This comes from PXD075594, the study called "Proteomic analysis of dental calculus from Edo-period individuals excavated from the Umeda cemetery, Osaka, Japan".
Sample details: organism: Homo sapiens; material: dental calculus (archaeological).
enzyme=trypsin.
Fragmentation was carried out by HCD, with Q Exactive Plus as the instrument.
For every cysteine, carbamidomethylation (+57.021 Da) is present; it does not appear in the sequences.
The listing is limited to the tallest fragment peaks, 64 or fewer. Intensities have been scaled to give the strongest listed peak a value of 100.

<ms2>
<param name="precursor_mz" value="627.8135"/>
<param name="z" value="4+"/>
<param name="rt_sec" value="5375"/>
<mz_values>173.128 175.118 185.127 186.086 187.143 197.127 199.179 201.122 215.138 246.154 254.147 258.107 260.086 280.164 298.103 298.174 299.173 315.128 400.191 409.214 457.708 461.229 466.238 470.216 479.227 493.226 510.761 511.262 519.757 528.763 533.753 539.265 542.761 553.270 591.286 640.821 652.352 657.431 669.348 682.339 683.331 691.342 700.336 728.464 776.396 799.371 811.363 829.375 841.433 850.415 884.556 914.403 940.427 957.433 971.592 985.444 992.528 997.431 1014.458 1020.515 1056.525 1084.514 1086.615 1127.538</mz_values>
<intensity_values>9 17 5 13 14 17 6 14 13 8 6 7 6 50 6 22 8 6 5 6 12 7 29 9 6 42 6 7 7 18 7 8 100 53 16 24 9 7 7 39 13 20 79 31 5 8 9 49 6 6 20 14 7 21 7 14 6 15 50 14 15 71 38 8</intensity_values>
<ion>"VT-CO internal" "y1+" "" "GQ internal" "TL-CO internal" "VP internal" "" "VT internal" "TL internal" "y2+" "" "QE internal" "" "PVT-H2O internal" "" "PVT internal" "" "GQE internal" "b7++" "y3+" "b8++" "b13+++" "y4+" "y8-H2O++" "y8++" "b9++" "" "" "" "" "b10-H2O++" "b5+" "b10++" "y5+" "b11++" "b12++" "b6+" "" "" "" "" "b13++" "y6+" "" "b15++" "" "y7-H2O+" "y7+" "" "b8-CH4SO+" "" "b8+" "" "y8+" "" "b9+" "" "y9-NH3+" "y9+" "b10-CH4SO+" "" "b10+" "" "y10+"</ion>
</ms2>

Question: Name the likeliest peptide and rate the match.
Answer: SGRTHLM(ox)DAVPVTLGQEFSGYAR
Confidence: secure

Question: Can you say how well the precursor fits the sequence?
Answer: Calculated m/z: 627.8130; error: +0.9 ppm.

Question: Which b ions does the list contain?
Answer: b5, b6, b7, b8, b9, b10, b11, b12, b13 and b15.

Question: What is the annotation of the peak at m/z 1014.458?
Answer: The peak at m/z 1014.458 belongs to y9+, i.e. the last 9 residues (GQEFSGYAR), charge 1+.